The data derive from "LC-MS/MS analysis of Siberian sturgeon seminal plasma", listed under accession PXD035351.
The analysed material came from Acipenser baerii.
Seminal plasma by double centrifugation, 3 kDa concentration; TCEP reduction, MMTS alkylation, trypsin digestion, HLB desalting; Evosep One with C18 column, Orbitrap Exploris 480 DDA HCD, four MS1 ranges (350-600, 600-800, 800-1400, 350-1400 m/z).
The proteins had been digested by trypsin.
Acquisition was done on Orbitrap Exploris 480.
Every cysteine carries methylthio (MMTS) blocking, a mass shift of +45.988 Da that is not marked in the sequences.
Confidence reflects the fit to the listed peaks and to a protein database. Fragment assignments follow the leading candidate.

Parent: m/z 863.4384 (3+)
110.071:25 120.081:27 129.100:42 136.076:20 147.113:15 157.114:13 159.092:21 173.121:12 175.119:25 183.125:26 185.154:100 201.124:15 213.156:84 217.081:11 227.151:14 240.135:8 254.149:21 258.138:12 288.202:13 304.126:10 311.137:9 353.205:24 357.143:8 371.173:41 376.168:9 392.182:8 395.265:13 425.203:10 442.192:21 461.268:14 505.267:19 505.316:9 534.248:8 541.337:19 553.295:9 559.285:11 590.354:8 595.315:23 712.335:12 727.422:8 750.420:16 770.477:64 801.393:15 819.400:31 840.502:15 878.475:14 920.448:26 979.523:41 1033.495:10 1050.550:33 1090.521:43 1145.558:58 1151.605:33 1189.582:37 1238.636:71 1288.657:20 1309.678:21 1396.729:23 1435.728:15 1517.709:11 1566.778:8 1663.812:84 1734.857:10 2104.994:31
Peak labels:
1663.812 y14
213.156 b2
1090.521 y9
1189.582 y10
2104.994 y19
819.400 y6
120.081 imm(F)
110.071 imm(H)
442.192 int(PSADA)
1288.657 y11
136.076 imm(Y)
801.393 y6-18
1435.728 y12
147.113 y1
395.265 b4-18
1033.495 y8
1734.857 y15
425.203 y3
376.168 int(PMF)
553.295 y4
1566.778 y13
Candidate: VIISAPSADAPMFVVGVN[Deamidated]HEKYDK
Match probability: 98%
Modified residues: deamidation on N18
Monoisotopic mass: 2587.2992 Da
Precursor error: -2.3 ppm
Intensity explained: 35%
Bonds covered: 14 of 23
Neutral mass: 2587.293 Da
Residues whose order the peaks leave open: V1-I2, I3-A5, P6-D9, V17-N18, H19-E20, Y22-D23